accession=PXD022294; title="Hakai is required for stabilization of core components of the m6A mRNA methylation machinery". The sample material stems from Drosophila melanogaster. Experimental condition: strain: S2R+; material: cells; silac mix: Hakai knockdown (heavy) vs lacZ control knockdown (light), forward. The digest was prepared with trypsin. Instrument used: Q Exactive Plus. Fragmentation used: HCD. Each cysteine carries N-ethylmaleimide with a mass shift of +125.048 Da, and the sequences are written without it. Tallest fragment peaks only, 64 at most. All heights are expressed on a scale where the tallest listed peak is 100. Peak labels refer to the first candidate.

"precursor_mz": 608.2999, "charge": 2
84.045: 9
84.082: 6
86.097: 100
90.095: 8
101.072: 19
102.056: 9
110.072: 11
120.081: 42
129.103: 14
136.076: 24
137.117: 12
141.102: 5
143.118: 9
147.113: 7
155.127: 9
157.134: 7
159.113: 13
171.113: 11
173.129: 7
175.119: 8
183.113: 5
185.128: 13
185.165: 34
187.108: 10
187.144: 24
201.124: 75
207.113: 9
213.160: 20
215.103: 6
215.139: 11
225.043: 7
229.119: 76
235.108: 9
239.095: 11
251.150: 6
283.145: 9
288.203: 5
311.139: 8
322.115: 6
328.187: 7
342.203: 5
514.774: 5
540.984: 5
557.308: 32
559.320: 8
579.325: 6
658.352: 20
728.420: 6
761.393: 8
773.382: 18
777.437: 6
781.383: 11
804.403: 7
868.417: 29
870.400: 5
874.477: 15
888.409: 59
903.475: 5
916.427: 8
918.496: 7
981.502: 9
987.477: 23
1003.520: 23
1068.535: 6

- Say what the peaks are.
  y1 at 185.128 | y4 at 557.308 | y5 at 658.352 | y6 at 773.382 | y7 at 888.409 | y8 at 987.477 | b2 at 229.119 | b3 at 328.187 | y7-H2O at 870.400 | a2 at 201.124 | internal-LV-CO at 185.165 | internal-VD-CO at 187.108 | internal-LV at 213.160 | internal-VD at 215.103 | immonium Q-NH3 at 84.045 | immonium L/I at 86.097 | immonium Q at 101.072 | immonium F at 120.081

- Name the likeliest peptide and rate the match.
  {"DLVDDTPFQR(+10)": "99%"}

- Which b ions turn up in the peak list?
  b2 and b3.

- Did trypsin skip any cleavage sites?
  No site was missed.

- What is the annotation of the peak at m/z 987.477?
  Peak at m/z 987.477, assigned y8: the last 8 residues (VDDTPFQR), charge 1+.

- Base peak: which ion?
  Peak m/z 86.097 -> immonium L/I: the immonium ion of leucine or isoleucine.